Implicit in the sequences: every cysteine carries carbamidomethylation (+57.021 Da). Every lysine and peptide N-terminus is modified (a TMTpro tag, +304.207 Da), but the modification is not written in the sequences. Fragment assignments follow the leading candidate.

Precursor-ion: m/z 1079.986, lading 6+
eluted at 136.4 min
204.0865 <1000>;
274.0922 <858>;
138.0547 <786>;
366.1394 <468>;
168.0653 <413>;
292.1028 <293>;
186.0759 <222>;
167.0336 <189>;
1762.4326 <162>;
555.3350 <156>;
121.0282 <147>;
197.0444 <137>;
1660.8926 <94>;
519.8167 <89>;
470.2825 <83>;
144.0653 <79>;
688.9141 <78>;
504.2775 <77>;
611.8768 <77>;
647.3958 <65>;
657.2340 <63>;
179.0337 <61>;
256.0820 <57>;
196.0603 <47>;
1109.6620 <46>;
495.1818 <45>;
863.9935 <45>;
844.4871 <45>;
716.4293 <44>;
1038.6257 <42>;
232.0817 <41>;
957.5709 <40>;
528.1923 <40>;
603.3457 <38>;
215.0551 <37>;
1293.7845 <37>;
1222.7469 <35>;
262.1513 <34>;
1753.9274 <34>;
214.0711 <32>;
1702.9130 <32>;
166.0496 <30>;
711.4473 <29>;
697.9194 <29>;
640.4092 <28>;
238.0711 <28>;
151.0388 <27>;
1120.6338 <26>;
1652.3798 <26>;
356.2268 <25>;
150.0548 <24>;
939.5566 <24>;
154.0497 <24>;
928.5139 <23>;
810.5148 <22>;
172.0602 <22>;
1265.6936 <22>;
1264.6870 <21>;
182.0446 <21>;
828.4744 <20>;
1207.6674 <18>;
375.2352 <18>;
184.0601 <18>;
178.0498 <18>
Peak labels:
  204.0865 ox HexNAc
  274.0922 ox NeuAc-H2O
  138.0547 ox HexNAc fragment
  366.1394 ox HexHexNAc
  168.0653 ox HexNAc-2H2O
  292.1028 ox NeuAc
  186.0759 ox HexNAc-H2O
  1762.4326 Y1^2+
  555.3350 b8^2+
  1660.8926 Y0^2+
  519.8167 b7^2+
  470.2825 b6^2+
  144.0653 ox HexNAc fragment
  688.9141 b11-18^2+
  504.2775 y4
  611.8768 b9^2+
  647.3958 b10^2+
  657.2340 ox HexHexNAcNeuAc
  1109.6620 b8
  863.9935 b14^2+
  844.4871 y7
  716.4293 y6
  1038.6257 b7
  957.5709 y8
  528.1923 ox Hex2HexNAc
  603.3457 y5
  1293.7845 b10
  1222.7469 b9
  262.1513 y2
  711.4473 b4
  697.9194 b11^2+
  640.4092 b3
  1120.6338 y9
  356.2268 b4^2+
  939.5566 b6
  928.5139 b15^2+
  810.5148 b5
  1265.6936 y11 13C
  1264.6870 y11
  828.4744 b13^2+
  1207.6674 y10
  375.2352 y3
What it could be:
- VVHAVEVALATFNAESN[Glycan:HexNAc5Hex6NeuAc4]GSYLQLVEISR isolated at M+2 [90%]
Modified residues: an N-glycan of composition HexNAc5Hex6NeuAc4 on N17; Chemical formula: C262[13C]7H432N46[15N]2O133; Bond coverage: 22 of 27; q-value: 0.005; Source protein: Alpha-2-HS-glycoprotein (AHSG, P12763); Protein's organism: Bos taurus

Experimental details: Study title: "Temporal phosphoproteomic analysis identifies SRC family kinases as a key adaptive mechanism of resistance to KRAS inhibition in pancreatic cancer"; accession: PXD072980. This one is from Homo sapiens. Sample conditions: strain: Panc 04.03; material: pancreatic cancer cells. For digestion, trypsin was used. Instrument: Orbitrap Exploris 480 (fragmentation by HCD).